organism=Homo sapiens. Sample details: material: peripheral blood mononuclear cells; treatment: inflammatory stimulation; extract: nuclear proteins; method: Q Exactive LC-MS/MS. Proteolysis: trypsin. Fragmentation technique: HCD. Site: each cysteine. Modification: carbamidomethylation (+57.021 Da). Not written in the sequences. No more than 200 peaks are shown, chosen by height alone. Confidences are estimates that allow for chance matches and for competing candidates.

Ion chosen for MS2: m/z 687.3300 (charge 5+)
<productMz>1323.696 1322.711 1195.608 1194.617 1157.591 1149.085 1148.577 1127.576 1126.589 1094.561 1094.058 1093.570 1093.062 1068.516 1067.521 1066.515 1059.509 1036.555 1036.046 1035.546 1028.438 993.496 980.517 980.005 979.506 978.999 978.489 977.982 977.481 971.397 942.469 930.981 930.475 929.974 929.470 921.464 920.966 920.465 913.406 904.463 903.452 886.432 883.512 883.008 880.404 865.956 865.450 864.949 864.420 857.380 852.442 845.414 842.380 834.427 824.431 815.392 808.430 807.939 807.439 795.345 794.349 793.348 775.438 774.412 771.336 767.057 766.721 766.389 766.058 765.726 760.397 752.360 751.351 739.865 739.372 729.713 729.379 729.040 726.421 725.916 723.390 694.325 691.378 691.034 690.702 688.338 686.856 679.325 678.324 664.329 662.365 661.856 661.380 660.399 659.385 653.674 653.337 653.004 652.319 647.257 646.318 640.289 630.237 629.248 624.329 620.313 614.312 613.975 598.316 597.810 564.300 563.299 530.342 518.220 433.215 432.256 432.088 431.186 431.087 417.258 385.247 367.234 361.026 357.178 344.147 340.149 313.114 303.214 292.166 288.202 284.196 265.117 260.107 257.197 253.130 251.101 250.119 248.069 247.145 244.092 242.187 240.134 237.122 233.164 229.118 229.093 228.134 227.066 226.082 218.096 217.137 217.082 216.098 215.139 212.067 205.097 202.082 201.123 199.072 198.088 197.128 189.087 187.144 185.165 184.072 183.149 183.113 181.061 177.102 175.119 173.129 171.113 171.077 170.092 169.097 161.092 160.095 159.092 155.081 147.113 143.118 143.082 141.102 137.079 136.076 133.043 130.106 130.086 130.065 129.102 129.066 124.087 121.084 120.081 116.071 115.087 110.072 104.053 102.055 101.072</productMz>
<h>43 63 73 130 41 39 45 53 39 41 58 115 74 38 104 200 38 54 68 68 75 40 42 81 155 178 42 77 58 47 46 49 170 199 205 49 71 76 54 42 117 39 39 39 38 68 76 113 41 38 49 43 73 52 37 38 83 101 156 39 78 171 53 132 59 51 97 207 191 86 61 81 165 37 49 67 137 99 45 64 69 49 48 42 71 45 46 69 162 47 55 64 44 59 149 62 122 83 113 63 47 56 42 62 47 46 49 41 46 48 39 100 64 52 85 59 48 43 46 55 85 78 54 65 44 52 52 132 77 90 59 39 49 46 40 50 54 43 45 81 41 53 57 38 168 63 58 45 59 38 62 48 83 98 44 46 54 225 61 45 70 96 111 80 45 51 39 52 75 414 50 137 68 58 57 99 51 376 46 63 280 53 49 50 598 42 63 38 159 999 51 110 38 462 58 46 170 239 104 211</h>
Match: TSQNSELN[Deamidated]NMQDLVEDYKKKYEDEINKR, probability 0.40 / TSQNSELNN[Deamidated]MQDLVEDYKKKYEDEINKR, probability 0.40 / TSQNSELNNMQ[Deamidated]DLVEDYKKKYEDEINKR, probability 0.20
Localization is not certain.
Species: Homo sapiens
Annotation, assuming the first: {"101.072": "Q immonium", "102.055": "E immonium", "104.053": "M immonium", "136.076": "Y immonium", "137.079": "Y immonium 13C", "161.092": "a2", "171.077": "b2-H2O", "175.119": "y1", "189.087": "b2", "303.214": "y2", "344.147": "int. VED", "357.178": "int. QDL", "417.258": "y3", "431.186": "b4", "518.220": "b5", "530.342": "y4", "597.810": "y9^2+", "598.316": "y9^2+ 13C", "629.248": "b6-H2O", "630.237": "b6-NH3", "647.257": "b6", "653.004": "y15^3+", "653.337": "y10-NH3^2+", "659.385": "y5", "661.856": "y10^2+", "690.702": "y16^3+", "691.034": "y16^3+ 13C", "729.040": "y17^3+", "729.379": "y17^3+ 13C", "729.713": "y17^3+ 13C2", "774.412": "y6", "807.439": "y12^2+", "807.939": "y12^2+ 13C", "864.949": "y13^2+", "865.450": "y13^2+ 13C", "865.956": "y13^2+ 13C2", "886.432": "y7-NH3", "903.452": "y7", "904.463": "y7 13C", "920.465": "y14-H2O^2+", "920.966": "y14-H2O^2+ 13C", "921.464": "y14-H2O^2+ 13C2", "929.470": "y14^2+", "929.974": "y14^2+ 13C", "930.475": "y14^2+ 13C2", "930.981": "y14^2+ 13C3", "971.397": "b9-H2O", "978.999": "y15^2+", "979.506": "y15^2+ 13C", "980.005": "y15^2+ 13C2", "1035.546": "y16^2+", "1036.046": "y16^2+ 13C", "1036.555": "y16^2+ 13C2", "1066.515": "y8", "1067.521": "y8 13C", "1068.516": "y8 13C2", "1093.062": "y17^2+", "1093.570": "y17^2+ 13C", "1148.577": "y18-NH3^2+", "1149.085": "y18-NH3^2+ 13C", "1194.617": "y9", "1322.711": "y10"}